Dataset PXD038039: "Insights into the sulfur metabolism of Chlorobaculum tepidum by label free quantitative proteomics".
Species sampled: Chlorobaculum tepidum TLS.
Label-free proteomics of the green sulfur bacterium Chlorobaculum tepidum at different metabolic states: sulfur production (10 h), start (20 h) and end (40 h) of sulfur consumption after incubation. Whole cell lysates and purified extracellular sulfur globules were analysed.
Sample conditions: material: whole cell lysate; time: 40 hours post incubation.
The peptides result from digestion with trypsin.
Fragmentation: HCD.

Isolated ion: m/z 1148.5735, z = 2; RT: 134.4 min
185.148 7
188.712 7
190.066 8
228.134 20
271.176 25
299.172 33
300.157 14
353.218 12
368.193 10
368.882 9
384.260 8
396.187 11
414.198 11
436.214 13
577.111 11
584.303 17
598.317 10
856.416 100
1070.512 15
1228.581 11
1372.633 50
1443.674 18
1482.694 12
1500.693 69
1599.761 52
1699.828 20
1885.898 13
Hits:
1. LGGAIDAVVGAGSGTVDGLSYSSSR, 0.90
Mods: none; Formula: C96H158N28O37; Calculated monoisotopic mass: 2295.1343 Da; Precursor mass error: -0.8 ppm; Matched intensity: 75%; Bonds covered: 11 of 24; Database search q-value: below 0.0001; Source protein: DUF541 domain-containing protein (CT1867, Q8KBC2); Location: 119-143; Taxon: Chlorobaculum tepidum; Neutral mass: 2295.132 Da; Order taken from the database: L1-G3, I5-A7, G12-S13, G14-T15, V16-D17, G18-Y21, S22-R25
Matched peaks:
228.134 → b3
271.176 → a4
299.172 → b4
300.157 → internal AID
436.214 → y4
598.317 → b7
856.416 → y8
1070.512 → y10
1228.581 → y12
1372.633 → y14
1443.674 → y15
1482.694 → y16-H2O
1500.693 → y16
1599.761 → y17